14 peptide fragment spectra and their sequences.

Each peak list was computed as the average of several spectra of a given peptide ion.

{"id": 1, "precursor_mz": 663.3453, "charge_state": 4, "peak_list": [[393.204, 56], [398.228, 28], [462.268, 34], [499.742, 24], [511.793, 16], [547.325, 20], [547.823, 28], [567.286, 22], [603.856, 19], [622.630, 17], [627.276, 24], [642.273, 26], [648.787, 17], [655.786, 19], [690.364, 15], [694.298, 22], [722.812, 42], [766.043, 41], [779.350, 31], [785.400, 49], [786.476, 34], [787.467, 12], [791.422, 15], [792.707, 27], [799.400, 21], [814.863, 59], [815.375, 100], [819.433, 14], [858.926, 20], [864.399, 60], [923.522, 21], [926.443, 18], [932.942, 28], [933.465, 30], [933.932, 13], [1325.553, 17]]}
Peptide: KQVLAVFHVALGC[Carbamidomethyl]TEPDPEMRPR (prob. 90%)
Molecular formula: C116H188N34O33S2; Backbone bonds with an ion: 7 of 22
Peak assignments: y6^2+ at 393.204, b8^2+ at 462.268, b9^2+ at 511.793, b10^2+ at 547.325, b11^2+ at 603.856, y11^2+ at 694.298, y12^2+ at 722.812, y13^2+ at 779.350, y6 at 785.400, b7 at 786.476, b7 M+1 at 787.467, y14^2+ at 814.863, y14^2+ M+1 at 815.375, y15^2+ at 864.399, b8 at 923.522, y16^2+ at 932.942, b17^2+ at 933.465

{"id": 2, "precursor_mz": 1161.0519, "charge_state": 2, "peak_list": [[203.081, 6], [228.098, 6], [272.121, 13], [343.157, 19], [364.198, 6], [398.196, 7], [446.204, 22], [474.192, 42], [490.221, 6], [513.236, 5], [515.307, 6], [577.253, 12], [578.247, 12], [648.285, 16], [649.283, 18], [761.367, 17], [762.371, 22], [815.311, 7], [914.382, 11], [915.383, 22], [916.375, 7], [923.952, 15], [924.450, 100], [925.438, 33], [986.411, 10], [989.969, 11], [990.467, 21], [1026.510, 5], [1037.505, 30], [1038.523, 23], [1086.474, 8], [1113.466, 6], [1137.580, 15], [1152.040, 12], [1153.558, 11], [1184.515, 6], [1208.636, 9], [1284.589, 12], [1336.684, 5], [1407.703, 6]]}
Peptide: GVDAMPEDVAQ[Deamidated]AVLYLASDEAR (prob. 99%)
Molecular formula: C99H157N25O37S; Backbone bonds with an ion: 12 of 21
Peak assignments: internal-AM at 203.081, b3 at 272.121, b4 at 343.157, a5 at 446.204, b5 at 474.192, y4 at 490.221, y5 at 577.253, y6 at 648.285, y7 at 761.367, b8 at 815.311, b9 at 914.382, y8 at 924.450, y8 M+1 at 925.438, y18^2+ at 989.969, y18^2+ M+1 at 990.467, y9 at 1037.505, y9 M+1 at 1038.523, parent-H2O^2+ at 1152.040, b13 at 1284.589, y12 at 1336.684, y13 at 1407.703

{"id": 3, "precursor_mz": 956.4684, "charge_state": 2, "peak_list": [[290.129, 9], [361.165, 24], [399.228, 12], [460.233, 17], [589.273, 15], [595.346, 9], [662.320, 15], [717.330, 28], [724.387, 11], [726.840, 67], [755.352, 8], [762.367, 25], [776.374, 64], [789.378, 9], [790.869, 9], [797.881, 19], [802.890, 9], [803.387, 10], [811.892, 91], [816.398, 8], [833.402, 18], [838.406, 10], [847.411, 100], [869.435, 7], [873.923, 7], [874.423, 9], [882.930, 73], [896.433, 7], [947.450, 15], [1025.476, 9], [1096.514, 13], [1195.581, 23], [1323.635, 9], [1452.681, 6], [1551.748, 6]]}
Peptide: LERPVEGDEAVQEVAAAE (prob. 99%)
Molecular formula: C80H130N22O32; Backbone bonds with an ion: 13 of 17
Peak assignments: y3 at 290.129, y4 at 361.165, b3 at 399.228, y5 at 460.233, y6 at 589.273, b5 at 595.346, b12^2+ at 662.320, y7 at 717.330, b6 at 724.387, b13^2+ at 726.840, b14^2+ at 776.374, b15-H2O^2+ at 802.890, b15-H2O^2+ M+1 at 803.387, b15^2+ at 811.892, y8 at 816.398, b16-H2O^2+ at 838.406, b16^2+ at 847.411, b17-H2O^2+ at 873.923, b17-NH3^2+ at 874.423, b17^2+ at 882.930, b8 at 896.433, parent-H2O^2+ at 947.450, b9 at 1025.476, b10 at 1096.514, b11 at 1195.581, b12 at 1323.635, b13 at 1452.681, b14 at 1551.748

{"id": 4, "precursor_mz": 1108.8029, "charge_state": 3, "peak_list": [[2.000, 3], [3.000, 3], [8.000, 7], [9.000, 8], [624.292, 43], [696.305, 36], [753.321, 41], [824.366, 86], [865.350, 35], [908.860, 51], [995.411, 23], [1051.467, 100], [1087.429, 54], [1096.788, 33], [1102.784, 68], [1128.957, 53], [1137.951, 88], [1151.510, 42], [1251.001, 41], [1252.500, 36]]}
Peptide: IGEHMQQGGGSGSAGGSGSSSGGDQTPEAEYQDAK (prob. 90%)
Molecular formula: C131H202N42O58S; Backbone bonds with an ion: 10 of 34
Peak assignments: y5 at 624.292, b6 at 696.305, y6 at 753.321, b7 at 824.366, b20^2+ at 865.350, b21^2+ at 908.860, b10 at 995.411, b25^2+ at 1087.429, parent-H2O^3+ at 1102.784, b26-H2O^2+ at 1128.957, b26^2+ at 1137.951, y10 at 1151.510, b28^2+ at 1251.001

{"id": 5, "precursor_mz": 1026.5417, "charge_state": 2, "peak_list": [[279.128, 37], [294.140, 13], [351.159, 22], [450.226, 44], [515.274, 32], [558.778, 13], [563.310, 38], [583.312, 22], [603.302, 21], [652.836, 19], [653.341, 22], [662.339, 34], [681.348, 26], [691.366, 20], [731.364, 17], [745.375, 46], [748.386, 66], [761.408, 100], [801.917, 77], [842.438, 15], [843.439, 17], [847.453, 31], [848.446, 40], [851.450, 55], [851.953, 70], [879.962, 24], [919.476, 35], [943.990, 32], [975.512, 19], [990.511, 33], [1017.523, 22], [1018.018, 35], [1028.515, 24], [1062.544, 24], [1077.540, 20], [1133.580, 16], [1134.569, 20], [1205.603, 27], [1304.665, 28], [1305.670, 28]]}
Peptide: KGETVFVSAASGAVGQLVGQF (prob. 99%)
Molecular formula: C92H146N24O29; Backbone bonds with an ion: 16 of 20
Peak assignments: y2 at 294.140, y3 at 351.159, y4 at 450.226, b5 at 515.274, b12-H2O^2+ at 558.778, y5 at 563.310, b13^2+ at 603.302, b14^2+ at 652.836, b14^2+ M+1 at 653.341, b6 at 662.339, b15^2+ at 681.348, y6 at 691.366, y7-NH3 at 731.364, b16^2+ at 745.375, y7 at 748.386, b7 at 761.408, b17^2+ at 801.917, b18-H2O^2+ at 842.438, y8 at 847.453, b8 at 848.446, b18^2+ at 851.450, b18^2+ M+1 at 851.953, b19^2+ at 879.962, b9 at 919.476, b20^2+ at 943.990, y10 at 975.512, b10 at 990.511, parent-H2O^2+ at 1017.523, parent-NH3^2+ at 1018.018, y11 at 1062.544, b11 at 1077.540, y12 at 1133.580, b12 at 1134.569, b13 at 1205.603, b14 at 1304.665, b14 M+1 at 1305.670

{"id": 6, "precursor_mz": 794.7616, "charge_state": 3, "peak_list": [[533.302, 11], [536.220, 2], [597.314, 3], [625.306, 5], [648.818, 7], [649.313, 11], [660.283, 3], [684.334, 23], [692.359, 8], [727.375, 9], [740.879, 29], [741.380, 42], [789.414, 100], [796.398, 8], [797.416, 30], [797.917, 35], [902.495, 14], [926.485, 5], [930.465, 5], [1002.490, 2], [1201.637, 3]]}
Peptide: KFEKPPEPDLDALLPEGFLAR (prob. 90%)
Molecular formula: C111H172N26O32; Backbone bonds with an ion: 7 of 20
Peak assignments: b4 at 533.302, internal-PPEPD at 536.220, internal-PDLDAL at 625.306, b11^2+ at 648.818, internal-PPEPDL at 649.313, b12^2+ at 684.334, y6 at 692.359, b13^2+ at 740.879, b13^2+ M+1 at 741.380, y7 at 789.414, b14^2+ at 797.416, b14^2+ M+1 at 797.917, y8 at 902.495, b17-NH3^2+ at 930.465, y11 at 1201.637

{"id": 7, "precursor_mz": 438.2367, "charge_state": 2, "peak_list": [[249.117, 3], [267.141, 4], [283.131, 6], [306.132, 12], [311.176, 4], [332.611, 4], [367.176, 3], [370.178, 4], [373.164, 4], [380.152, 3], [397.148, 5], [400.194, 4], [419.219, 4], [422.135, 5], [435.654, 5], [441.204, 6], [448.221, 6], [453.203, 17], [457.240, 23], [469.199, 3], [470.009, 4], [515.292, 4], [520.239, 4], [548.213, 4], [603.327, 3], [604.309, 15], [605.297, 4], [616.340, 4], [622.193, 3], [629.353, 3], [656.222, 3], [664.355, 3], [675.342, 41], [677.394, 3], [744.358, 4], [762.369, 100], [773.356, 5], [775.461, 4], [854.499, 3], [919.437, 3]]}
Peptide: ISAFFYK (prob. 98%)
Molecular formula: C45H62N8O10; Backbone bonds with an ion: 4 of 6
Peak assignments: y6-NH3^2+ at 373.164, b4 at 419.219, internal-SAFF at 453.203, y3 at 457.240, y4 at 604.309, y5 at 675.342, y6-H2O at 744.358, y6 at 762.369

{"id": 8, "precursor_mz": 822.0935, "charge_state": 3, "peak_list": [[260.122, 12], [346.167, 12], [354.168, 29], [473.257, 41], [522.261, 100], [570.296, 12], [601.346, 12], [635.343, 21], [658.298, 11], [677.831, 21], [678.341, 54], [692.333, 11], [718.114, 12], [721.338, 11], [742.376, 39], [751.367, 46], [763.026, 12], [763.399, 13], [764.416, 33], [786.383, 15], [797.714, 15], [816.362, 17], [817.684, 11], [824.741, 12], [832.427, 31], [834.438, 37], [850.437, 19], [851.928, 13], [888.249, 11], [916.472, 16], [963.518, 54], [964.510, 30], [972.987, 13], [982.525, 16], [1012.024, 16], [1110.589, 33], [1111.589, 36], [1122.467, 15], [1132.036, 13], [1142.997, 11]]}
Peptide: HGVVLNETIFPEFFAQLPAPHT (prob. 90%)
Molecular formula: C117H170N28O31; Backbone bonds with an ion: 9 of 21
Peak assignments: y3 at 354.168, b9-H2O^2+ at 473.257, y5 at 522.261, y6 at 635.343, y12^2+ at 677.831, b13^2+ at 742.376, y13^2+ at 751.367, y7 at 763.399, b8-H2O at 832.427, y8 at 834.438, b8 at 850.437, b9 at 963.518, b9 M+1 at 964.510, b18-NH3^2+ at 1012.024, b10 at 1110.589, b10 M+1 at 1111.589

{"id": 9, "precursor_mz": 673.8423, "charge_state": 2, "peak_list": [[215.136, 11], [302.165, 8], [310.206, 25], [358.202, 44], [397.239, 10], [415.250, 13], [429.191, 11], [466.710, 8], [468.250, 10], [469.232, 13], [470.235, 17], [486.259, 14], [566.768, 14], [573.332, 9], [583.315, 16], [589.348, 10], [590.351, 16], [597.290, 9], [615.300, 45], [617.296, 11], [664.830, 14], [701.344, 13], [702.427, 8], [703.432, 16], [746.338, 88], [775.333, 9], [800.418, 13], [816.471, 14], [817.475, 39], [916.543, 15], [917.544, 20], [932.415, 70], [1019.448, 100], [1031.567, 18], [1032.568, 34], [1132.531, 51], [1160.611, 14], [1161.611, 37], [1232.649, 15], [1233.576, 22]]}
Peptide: ITLSWMEQPNK (prob. 99%)
Molecular formula: C60H95N15O18S; Backbone bonds with an ion: 8 of 10
Peak assignments: b2 at 215.136, internal-TLS at 302.165, b3-H2O at 310.206, y3 at 358.202, b4-H2O at 397.239, b4 at 415.250, y7^2+ at 466.710, y4-H2O at 468.250, y4-NH3 at 469.232, y4 at 486.259, y9^2+ at 566.768, b5-H2O at 583.315, y5-H2O at 597.290, y5 at 615.300, y10^2+ at 617.296, parent-H2O^2+ at 664.830, y6 at 746.338, y7 at 932.415, y8 at 1019.448, y9 at 1132.531, y10 at 1233.576

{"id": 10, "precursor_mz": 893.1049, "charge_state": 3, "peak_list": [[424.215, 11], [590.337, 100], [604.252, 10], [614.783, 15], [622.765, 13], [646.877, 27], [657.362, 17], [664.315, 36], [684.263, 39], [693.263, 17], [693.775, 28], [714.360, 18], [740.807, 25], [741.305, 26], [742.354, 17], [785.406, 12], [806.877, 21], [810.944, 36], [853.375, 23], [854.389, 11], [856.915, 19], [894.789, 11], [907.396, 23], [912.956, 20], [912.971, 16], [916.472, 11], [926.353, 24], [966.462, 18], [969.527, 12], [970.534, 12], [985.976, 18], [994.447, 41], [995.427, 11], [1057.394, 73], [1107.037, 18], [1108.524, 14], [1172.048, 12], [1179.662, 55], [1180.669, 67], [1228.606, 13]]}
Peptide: HMPTTENDMPSGSIPLALQSLFYK (prob. 90%)
Molecular formula: C119H185N29O37S2; Backbone bonds with an ion: 6 of 23
Peak assignments: internal-LFY at 424.215, y10^2+ at 590.337, y11^2+ at 646.877, b13-H2O^2+ at 684.263, b13^2+ at 693.263, b14-H2O^2+ at 740.807, b14-H2O^2+ M+1 at 741.305, y6 at 785.406, y15^2+ at 810.944, b8 at 926.353, y8 at 969.527, y8 M+1 at 970.534, b9 at 1057.394, y10 at 1179.662, y10 M+1 at 1180.669

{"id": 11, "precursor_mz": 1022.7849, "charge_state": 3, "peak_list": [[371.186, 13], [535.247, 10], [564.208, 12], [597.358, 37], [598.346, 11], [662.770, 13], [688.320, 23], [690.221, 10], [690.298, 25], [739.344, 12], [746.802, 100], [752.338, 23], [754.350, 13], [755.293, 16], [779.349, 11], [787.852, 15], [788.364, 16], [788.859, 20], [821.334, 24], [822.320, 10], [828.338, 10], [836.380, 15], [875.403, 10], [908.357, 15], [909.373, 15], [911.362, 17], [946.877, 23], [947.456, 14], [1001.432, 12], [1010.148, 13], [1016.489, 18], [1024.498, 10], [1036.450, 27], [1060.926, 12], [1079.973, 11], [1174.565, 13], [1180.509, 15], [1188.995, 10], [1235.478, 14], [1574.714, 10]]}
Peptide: IQELIDSM[Oxidation]EVAEEAPAEEASSMQEEER (prob. 90%)
Molecular formula: C124H200N32O54S2; Backbone bonds with an ion: 10 of 26
Peak assignments: b3 at 371.186, b5 at 597.358, y11^2+ at 662.770, y5 at 690.298, y13^2+ at 746.802, y6 at 821.334, y7 at 908.357, y7 M+1 at 909.373, y16^2+ at 911.362, y17^2+ at 946.877, parent-CH4SO^3+ at 1001.432, y19^2+ at 1060.926, b10 at 1174.565, y22^2+ at 1235.478, b14 at 1574.714

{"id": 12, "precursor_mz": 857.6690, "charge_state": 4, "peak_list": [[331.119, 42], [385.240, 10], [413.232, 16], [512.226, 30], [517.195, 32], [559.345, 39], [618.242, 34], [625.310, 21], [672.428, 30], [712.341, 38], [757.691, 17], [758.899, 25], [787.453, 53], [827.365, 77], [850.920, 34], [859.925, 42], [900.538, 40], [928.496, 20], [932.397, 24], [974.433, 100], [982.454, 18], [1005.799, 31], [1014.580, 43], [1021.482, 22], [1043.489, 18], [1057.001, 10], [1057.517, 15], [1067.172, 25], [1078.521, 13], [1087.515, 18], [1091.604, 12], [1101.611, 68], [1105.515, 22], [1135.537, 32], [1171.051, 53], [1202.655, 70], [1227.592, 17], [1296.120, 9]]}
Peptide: LDALAESHPIEVEVNHASEIDAIFDSISYDK (prob. 90%)
Molecular formula: C151H231N37O54; Backbone bonds with an ion: 13 of 30
Peak assignments: a4 at 385.240, b4 at 413.232, y4 at 512.226, y5 at 625.310, y6 at 712.341, y7 at 827.365, y8 at 974.433, y27^3+ at 1005.799, b19^2+ at 1021.482, y28^3+ at 1043.489, y29^3+ at 1067.172, y9 at 1087.515, y30^3+ at 1105.515, b21^2+ at 1135.537, b22^2+ at 1171.051, b23^2+ at 1227.592, y23^2+ at 1296.120

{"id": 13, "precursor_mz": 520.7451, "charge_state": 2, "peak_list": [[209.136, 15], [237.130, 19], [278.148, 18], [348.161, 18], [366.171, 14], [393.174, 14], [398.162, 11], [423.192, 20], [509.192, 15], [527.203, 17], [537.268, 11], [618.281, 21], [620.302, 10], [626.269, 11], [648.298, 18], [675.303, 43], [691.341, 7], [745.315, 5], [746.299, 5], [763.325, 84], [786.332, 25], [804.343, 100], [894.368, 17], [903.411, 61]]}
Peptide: HVEGPQDMK (prob. 99%)
Molecular formula: C43H69N13O15S; Backbone bonds with an ion: 7 of 8
Peak assignments: a2 at 209.136, b2 at 237.130, y2 at 278.148, b3-H2O at 348.161, b3 at 366.171, y3 at 393.174, internal-GPQD at 398.162, b4 at 423.192, y5 at 618.281, a6 at 620.302, b6 at 648.298, y6 at 675.303, b7-H2O at 745.315, b7-NH3 at 746.299, b7 at 763.325, y7-H2O at 786.332, y7 at 804.343, b8 at 894.368, y8 at 903.411

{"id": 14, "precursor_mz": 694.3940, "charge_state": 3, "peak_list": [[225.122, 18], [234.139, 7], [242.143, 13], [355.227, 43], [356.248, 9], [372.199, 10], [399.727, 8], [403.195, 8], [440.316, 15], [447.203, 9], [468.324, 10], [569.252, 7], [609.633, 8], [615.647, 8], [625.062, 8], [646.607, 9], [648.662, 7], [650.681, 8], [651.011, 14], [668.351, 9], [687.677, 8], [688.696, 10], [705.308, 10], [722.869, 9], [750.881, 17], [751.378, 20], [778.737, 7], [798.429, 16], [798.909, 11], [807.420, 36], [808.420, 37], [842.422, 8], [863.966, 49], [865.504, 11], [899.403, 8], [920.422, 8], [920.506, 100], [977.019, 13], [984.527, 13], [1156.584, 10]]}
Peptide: IQLILTDKPQLIC[Carbamidomethyl]VDPSK (prob. 90%)
Molecular formula: C93H161N23O28S; Backbone bonds with an ion: 8 of 17
Peak assignments: b2-NH3 at 225.122, y2 at 234.139, b2 at 242.143, b3 at 355.227, a4 at 440.316, b4 at 468.324, parent-NH3^3+ at 688.696, y6 at 705.308, y13^2+ at 750.881, y13^2+ M+1 at 751.378, y14-H2O^2+ at 798.429, y14-NH3^2+ at 798.909, y14^2+ at 807.420, y15^2+ at 863.966, y16^2+ at 920.506, y17^2+ at 984.527, y10 at 1156.584

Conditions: Sample: Zea mays. Fragmentation was carried out by CID.